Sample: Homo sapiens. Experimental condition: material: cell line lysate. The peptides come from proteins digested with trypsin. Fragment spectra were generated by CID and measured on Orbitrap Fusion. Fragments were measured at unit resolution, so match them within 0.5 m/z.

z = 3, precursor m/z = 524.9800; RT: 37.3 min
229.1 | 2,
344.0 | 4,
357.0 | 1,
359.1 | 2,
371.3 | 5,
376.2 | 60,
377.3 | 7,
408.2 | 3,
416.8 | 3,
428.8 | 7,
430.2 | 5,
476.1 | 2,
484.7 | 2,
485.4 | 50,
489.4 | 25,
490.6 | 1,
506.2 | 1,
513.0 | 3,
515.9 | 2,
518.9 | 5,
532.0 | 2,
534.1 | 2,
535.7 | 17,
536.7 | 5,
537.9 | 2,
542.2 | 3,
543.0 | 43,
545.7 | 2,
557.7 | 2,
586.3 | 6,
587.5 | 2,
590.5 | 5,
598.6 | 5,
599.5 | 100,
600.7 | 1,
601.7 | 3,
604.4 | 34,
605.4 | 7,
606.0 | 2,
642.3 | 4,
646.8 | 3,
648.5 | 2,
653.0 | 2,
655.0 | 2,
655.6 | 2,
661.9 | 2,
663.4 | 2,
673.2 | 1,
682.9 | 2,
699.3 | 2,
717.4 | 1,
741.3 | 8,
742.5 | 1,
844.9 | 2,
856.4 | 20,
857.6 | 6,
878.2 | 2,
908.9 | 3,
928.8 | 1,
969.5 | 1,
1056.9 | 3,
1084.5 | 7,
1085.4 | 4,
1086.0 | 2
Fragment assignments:
376.2 y1
489.4 y2
604.4 y3
416.8 y5++
430.2 b2
642.3 b4
741.3 b5
371.3 b5++
856.4 b6
428.8 b6++
969.5 b7
485.4 b7++
1084.5 b8
543.0 b8++
599.5 b9++
586.3 y3-H2O
377.3 y1 M+1
490.6 y2 M+1
605.4 y3 M+1
742.5 b5 M+1
857.6 b6 M+1
1085.4 b8 M+1
Top hit: [+229.1629]-SIPDVDLDLK[+229.1629] (weak, 50%); alternatively [+229.1629]-SLPDVDLDLK[+229.1629] (weak, 50%)
Mass alone cannot separate the I and L versions.